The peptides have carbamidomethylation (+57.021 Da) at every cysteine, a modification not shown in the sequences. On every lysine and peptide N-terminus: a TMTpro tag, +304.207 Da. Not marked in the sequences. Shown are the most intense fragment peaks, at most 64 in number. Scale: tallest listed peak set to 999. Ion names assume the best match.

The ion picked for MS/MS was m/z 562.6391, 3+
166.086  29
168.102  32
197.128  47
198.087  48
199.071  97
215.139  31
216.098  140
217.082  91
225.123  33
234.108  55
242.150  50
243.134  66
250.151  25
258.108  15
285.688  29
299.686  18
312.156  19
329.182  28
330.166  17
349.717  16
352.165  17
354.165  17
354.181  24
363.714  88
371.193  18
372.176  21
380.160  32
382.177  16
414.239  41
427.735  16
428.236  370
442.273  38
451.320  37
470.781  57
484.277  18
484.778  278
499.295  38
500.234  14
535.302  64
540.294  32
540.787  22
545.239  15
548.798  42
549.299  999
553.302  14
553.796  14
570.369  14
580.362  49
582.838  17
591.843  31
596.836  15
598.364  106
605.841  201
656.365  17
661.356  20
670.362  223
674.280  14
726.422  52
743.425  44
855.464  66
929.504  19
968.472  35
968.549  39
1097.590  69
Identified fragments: 234.11 is y2 +QS | 442.27 is b1 +H | 499.30 is b2 +G | 250.15 is b2^2 | 598.36 is b3 +V | 299.69 is b3^2 | 726.42 is b4 +Q | 363.71 is b4^2 | 855.46 is b5 +E | 428.24 is b5^2 | 968.55 is b6 +L | 484.78 is b6^2 | 1097.59 is b7 +E | 549.30 is b7^2 | 605.84 is b8^2 +I | 670.36 is b9^2 +E | 216.10 is y2-H2O | 217.08 is y2-NH3 | 329.18 is y3-H2O | 330.17 is y3-NH3 | 540.29 is b7-H2O^2 | 540.79 is b7-NH3^2 | 596.84 is b8-H2O^2 | 661.36 is b9-H2O^2 | 570.37 is a3 | 215.14 is EL-CO internal | 225.12 is EL-H2O internal | 242.15 is LQ internal | 243.13 is EL internal | 258.11 is QE internal | 354.17 is ELE-H2O internal | 371.19 is QEL internal | 372.18 is ELE internal | 484.28 is IELQ internal | 500.23 is QELE internal
Ranking:
#1 HGVQELEIELQS - 99%
Precursor error: -0.1 ppm | Intensity explained: 78% | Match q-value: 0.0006 | From protein: Keratin, type I cytoskeletal 9 (KRT9, P35527) | Position in protein: 375-386 | Species: Homo sapiens | Precursor neutral mass: 1684.895 Da | Order not shown by the fragments: Q11-S12

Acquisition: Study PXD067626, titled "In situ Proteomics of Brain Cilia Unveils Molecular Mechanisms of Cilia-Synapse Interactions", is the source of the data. The sample originates from Mus musculus. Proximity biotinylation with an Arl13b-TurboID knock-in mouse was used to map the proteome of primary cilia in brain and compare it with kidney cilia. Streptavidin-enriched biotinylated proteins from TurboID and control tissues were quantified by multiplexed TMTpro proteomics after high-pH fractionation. Conditions of this sample: extract: streptavidin-enriched biotinylated proteins; fraction: fraction 3. Proteins were cut into peptides with trypsin. Ions fragmented via HCD.